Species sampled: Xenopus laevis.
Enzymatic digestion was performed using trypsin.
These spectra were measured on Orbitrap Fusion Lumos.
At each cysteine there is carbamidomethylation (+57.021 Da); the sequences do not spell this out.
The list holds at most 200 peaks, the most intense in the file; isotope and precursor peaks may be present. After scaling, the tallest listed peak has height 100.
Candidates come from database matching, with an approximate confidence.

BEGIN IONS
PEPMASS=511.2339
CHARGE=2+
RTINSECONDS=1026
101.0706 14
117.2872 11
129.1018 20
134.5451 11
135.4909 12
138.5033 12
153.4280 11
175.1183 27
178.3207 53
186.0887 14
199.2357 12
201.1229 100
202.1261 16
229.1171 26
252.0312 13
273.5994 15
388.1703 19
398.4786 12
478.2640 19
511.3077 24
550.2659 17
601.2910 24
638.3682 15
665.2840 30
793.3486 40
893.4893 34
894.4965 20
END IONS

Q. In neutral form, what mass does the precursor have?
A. (m/z − 1.00728) × 2 = 1020.453 Da.

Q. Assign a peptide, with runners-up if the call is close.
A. DLQDM[Oxidation]LDR
Probability correct: 0.98
Could also be: none

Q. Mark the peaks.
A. immonium Q = 101.07 | y1 = 175.12 | a2 = 201.12 | a2+i = 202.13 | b2 = 229.12 | y6-H2O(2+) = 388.17 | y4 = 550.27 | y5-CH4SO = 601.29 | y5 = 665.28 | y6 = 793.35